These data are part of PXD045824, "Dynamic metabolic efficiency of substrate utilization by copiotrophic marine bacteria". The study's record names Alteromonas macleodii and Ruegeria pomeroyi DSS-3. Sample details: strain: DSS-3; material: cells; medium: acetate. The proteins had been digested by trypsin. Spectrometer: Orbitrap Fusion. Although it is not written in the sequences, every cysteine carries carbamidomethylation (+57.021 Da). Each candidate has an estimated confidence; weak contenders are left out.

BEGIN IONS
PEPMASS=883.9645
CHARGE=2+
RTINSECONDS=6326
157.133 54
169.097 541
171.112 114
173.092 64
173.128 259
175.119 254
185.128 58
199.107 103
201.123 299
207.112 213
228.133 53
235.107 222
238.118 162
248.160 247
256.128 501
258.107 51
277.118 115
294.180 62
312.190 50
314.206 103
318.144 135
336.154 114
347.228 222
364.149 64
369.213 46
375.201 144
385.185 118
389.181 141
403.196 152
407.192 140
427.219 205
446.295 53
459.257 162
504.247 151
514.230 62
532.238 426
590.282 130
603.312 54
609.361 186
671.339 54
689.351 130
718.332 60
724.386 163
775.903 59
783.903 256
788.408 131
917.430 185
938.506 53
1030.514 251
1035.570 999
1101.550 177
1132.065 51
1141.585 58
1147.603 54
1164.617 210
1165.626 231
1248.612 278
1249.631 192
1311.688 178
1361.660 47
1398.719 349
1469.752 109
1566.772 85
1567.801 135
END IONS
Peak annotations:
248.160 y2 +TK
347.228 y3 +V
446.295 y4 +V
609.361 y5 +Y
724.386 y6 +D
1035.570 y9 +PTI
1164.617 y10 +E
1311.688 y11 +F
1398.719 y12 +S
1469.752 y13 +A
783.903 y14^2+ +P
201.123 b2 +VT
369.213 b4 +PA
603.312 b6 +SF
173.128 a2
238.118 int. PAS-H2O
256.128 int. PAS
294.180 int. PTI-H2O
312.190 int. PTI
364.149 int. SFE
403.196 int. PASF
427.219 int. PTID
532.238 int. PASFE
590.282 int. PTIDY
689.351 int. PTIDYV
1165.626 y10 M+1
Hits:
  VTPASFEPTIDYVVTK, 0.99
Chemical formula: C82H127N17O26; Calculated monoisotopic mass: 1765.9138 Da; Error: +0.4 ppm; Cleavages seen: 11 of 15; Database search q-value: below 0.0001; Protein: Carbamoyl phosphate synthase large chain (carB, Q5LUX9); Protein positions: 355-370; Species: Ruegeria pomeroyi; Precursor neutral mass: 1765.914 Da; Order taken from the database: V1-T2, P8-I10, T15-K16
Another precursor seems to contribute: YATAIFAIAQDNNDLK (2+), giving b2 235.107, b3 336.154, b4 407.192, y6 718.332, y8 917.430, y9 1030.514, y10 1101.550, y11 1248.612